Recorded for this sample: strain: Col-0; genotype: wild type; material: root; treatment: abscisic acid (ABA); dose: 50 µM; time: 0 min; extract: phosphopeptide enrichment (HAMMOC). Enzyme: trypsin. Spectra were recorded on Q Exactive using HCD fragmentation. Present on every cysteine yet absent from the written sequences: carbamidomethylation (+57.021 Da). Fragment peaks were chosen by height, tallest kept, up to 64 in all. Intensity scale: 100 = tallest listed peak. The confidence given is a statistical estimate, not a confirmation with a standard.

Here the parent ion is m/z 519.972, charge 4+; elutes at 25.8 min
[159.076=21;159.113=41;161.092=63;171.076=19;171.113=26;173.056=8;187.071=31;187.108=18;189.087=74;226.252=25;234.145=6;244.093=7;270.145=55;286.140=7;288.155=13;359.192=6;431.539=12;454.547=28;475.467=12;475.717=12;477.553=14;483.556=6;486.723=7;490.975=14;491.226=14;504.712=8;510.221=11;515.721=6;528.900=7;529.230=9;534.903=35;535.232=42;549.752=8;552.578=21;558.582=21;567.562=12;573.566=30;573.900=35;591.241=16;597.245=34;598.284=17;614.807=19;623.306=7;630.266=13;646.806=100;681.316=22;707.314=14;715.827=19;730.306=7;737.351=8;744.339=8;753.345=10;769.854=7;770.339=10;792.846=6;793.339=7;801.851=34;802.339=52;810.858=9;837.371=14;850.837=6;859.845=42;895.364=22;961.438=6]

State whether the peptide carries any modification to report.
Yes, modified as follows: phosphorylation on S8 and oxidation on M17.

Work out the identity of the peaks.
234.145: y2 | 510.221: y4 | 623.306: y5 | 737.351: y6 | 961.438: y8 | 549.752: y9^2 | 598.284: y10^2 | 646.806: y11^2 | 431.539: y11^3 | 730.306: y12^2 | 802.339: y14^2 | 859.845: y15^2 | 573.566: y15^3 | 895.364: y16^2 | 597.245: y16^3 | 630.266: y17^3 | 189.087: b2 | 288.155: b3 | 359.192: b4 | 614.807: y11-64^2 | 681.316: y12-98^2 | 753.345: y14-98^2 | 810.858: y15-98^2 | 850.837: y15-18^2 | 171.076: b2-18 | 270.145: b3-18 | 161.092: a2 | 159.076: internal AD-28 | 159.113: internal SV-28 | 171.113: internal VA | 173.056: internal DG | 187.071: internal AD | 187.108: internal SV | 244.093: internal ADG | 286.140: internal VAD | 573.900: y15^3+i

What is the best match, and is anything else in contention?
TSVADGSS[Phospho]PPHSHNIEM[Oxidation]SK (confident, 99%)

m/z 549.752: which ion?
The m/z 549.752 peak is y9^2, meaning the last 9 residues (HSHNIEMSK), charge 2+.

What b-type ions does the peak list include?
b2, b3 and b4.

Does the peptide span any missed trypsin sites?
Zero missed sites.